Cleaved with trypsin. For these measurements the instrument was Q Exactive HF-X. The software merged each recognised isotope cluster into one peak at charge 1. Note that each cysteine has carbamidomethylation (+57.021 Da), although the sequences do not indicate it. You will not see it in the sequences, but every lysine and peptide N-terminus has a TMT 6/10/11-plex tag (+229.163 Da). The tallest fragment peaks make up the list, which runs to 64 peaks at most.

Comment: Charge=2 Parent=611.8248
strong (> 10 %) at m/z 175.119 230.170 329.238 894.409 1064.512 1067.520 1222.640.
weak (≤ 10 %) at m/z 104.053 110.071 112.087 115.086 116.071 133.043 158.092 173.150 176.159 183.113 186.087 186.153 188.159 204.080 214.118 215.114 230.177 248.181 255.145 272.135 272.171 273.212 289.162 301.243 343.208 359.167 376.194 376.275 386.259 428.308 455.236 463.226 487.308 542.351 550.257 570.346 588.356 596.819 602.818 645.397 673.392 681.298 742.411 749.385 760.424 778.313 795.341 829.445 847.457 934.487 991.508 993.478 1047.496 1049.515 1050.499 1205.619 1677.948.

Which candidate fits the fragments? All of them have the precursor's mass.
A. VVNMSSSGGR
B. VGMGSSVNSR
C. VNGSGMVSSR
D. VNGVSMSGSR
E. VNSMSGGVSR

It's A: VVNMSSSGGR.

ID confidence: 99%
Interpreted peaks:
* 104.053 = imm M
* 112.087 = imm R-NH3
* 158.092 = y1-NH3+
* 175.119 = y1+
* 215.114 = y2-NH3+
* 230.170 = cleaved tag
* 272.135 = y3-NH3+
* 289.162 = y3+
* 301.243 = a1+
* 329.238 = b1+
* 359.167 = y4-NH3+
* 376.194 = y4+
* 428.308 = b2+
* 463.226 = y5+
* 542.351 = b3+
* 550.257 = y6+
* 602.818 = parent-H2O++
* 645.397 = a4+
* 673.392 = b4+
* 681.298 = y7+
* 742.411 = b5-H2O+
* 760.424 = b5+
* 778.313 = y8-NH3+
* 795.341 = y8+
* 829.445 = b6-H2O+
* 847.457 = b6+
* 894.409 = y9+
* 934.487 = b7+
* 991.508 = b8+
* 1222.640 = parent+